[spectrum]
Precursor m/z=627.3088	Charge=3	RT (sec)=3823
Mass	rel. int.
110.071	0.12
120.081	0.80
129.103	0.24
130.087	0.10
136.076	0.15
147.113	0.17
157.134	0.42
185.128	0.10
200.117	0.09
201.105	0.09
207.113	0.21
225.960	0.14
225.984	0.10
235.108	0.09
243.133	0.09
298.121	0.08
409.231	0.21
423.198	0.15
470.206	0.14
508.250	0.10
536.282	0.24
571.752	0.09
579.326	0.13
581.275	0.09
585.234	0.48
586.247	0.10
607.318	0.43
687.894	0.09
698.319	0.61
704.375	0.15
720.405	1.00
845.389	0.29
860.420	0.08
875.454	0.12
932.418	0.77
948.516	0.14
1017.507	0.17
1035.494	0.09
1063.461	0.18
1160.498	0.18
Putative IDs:
#1 AIADHVLPMSFLDC[+57.0215]YK (very high, 99%)
Molecular formula: C85H130N20O24S2
Precursor mass error: +2.0 ppm
Share of listed intensity explained: 81%
Cleavages seen: 11 of 15
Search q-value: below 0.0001
Observed mass: 1878.905 Da
Explained peaks: 110.071 [imm(H)], 120.081 [imm(F)], 129.103 [y1-H2O], 130.087 [y1-NH3], 136.076 [imm(Y)], 147.113 [y1], 157.134 [a2], 185.128 [b2], 207.113 [internal-SF-CO], 235.108 [internal-SF], 409.231 [b8²⁺], 423.198 [y6²⁺], 470.206 [y3], 508.250 [b5], 571.752 [y9-H2O²⁺], 579.326 [a6], 585.234 [y4], 607.318 [b6], 698.319 [y5], 720.405 [b7], 845.389 [y6], 932.418 [y7], 1017.507 [b10-H2O], 1063.461 [y8], 1160.498 [y9]

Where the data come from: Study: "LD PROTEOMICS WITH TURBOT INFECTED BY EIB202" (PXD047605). Organism(s): Scophthalmus maximus. Enzymatic digestion was performed using trypsin. The mass spectrometer used was Q Exactive HF, with HCD as the fragmentation method.